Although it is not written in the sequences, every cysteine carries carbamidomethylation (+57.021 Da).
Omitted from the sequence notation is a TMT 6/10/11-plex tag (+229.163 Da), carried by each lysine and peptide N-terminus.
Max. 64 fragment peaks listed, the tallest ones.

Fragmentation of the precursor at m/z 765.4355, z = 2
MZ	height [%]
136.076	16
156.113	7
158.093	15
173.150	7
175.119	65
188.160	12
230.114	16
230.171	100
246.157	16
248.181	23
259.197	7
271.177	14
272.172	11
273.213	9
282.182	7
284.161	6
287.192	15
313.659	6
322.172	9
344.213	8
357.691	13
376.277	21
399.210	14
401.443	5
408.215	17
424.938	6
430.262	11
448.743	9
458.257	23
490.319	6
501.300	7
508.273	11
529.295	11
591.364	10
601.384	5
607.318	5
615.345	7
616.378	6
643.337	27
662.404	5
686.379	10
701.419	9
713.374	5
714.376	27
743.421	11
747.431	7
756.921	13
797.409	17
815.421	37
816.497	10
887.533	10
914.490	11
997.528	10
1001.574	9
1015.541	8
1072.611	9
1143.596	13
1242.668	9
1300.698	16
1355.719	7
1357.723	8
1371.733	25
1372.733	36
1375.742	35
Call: GGNANATVTQVLR, 0.99
Elemental formula: C61[13C]4H113N20[15N]O21
Precursor error: +2.6 ppm
Bond coverage: 12 of 12
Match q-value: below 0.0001
Protein's organism: Mus musculus
Neutral mass: 1528.856 Da
Labelled peaks: 158.093 = y1-NH3, 175.119 = y1, 230.114 = int. TQ, 230.171 = tag ion, 259.197 = a1, 271.177 = y2-NH3, 287.192 = b1, 344.213 = b2, 430.262 = a3, 458.257 = b3, 501.300 = a4, 529.295 = b4, 615.345 = a5, 616.378 = y5, 643.337 = b5, 686.379 = a6, 714.376 = b6, 756.921 = precursor-NH3^2+, 797.409 = b7-H2O, 815.421 = b7, 816.497 = y7, 887.533 = y8, 914.490 = b8, 997.528 = b9-H2O, 1001.574 = y9, 1015.541 = b9, 1072.611 = y10, 1143.596 = b10, 1242.668 = b11

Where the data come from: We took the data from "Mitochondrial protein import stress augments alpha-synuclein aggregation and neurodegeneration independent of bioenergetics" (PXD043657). The origin of the sample is Mus musculus. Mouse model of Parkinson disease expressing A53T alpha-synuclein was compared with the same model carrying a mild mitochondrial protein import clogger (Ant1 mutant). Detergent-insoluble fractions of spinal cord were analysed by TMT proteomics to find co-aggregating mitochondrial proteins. Recorded for this sample: material: spinal cord, Triton X-100 insoluble fraction; extract: 0.5% Triton X-100 insoluble fraction. The protein sample was treated with trypsin for digestion. Note that the instrument was Orbitrap Fusion Lumos.